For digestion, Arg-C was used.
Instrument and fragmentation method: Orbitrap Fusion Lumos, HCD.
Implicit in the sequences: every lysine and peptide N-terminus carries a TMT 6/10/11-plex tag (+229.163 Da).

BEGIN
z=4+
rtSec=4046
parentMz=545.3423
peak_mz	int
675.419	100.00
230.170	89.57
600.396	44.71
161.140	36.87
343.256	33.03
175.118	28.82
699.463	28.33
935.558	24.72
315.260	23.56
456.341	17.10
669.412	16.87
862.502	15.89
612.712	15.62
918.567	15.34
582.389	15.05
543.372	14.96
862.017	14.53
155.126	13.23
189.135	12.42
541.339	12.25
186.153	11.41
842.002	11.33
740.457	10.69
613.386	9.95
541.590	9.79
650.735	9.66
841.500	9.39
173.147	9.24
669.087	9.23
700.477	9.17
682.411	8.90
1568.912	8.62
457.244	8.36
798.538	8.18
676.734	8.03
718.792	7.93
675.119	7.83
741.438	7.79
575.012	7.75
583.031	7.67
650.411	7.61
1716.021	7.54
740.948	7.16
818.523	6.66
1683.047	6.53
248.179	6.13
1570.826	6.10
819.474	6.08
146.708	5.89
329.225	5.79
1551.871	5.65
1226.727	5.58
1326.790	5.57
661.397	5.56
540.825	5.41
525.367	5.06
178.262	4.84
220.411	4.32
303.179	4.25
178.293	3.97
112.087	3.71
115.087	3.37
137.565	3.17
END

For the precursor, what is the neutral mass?
2177.340 Da, the result of (m/z minus 1.00728) times 4.

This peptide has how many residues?
Residues: 13.

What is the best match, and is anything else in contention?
{"ILSGVVTKMKMQR": "secure, 99%"}

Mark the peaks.
175.118  y1
303.179  y2
740.457  y8++
862.017  y11++
575.012  y11+++
918.567  y12++
612.712  y12+++
343.256  b1
456.341  b2
543.372  b3
600.396  b4
699.463  b5
798.538  b6
582.389  b10+++
682.411  y7-NH3++
525.367  b3-H2O
315.260  a1
112.087  R-NH3 immonium
230.170  tag ion

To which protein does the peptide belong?
Small ribosomal subunit protein uS17 (RPS11, P62280, Homo sapiens), residues 72 to 84 (not unique: other genes encoding it, 3).